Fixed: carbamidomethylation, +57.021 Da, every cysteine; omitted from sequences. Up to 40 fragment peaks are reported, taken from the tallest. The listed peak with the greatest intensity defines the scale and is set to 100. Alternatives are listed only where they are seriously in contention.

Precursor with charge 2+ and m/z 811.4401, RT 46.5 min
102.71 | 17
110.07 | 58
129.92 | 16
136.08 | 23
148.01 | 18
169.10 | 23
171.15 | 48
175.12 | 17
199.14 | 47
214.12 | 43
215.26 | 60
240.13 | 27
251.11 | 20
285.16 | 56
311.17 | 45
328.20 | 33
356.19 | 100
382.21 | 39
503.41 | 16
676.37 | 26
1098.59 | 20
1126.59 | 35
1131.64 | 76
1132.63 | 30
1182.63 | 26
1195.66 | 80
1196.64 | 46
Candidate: AAAAAAPPPLDVM[Oxidation]AALR
Est. probability: 0.90
Also possible: none
Modified residues: oxidation on M13; Theoretical neutral mass: 1620.8658 Da; Intensity explained: 43%; From protein: Indole-3-glycerol phosphate synthase (trpC, P9WFX7); Protein positions: 32-48; Taxon: Mycobacterium tuberculosis; Measured neutral mass: 1620.866 Da; Order not fixed by the main ion series: P8-D11, V12-L16
Fragment matches: y1 175.12; b3 214.12; int. AAP 240.13; b4 285.16; int. AAAP 311.17; a5 328.20; b5 356.19; y6 676.37; y10 1098.59; y11 1195.66

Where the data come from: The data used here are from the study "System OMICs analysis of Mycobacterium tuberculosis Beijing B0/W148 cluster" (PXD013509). Organism: Mycobacterium tuberculosis. Sample details: material: cells; medium: Middlebrook 7H9 with OADC; extract: whole-cell lysate, in-gel trypsin digest. Cleavage enzyme: trypsin. Note that the instrument was Q Exactive.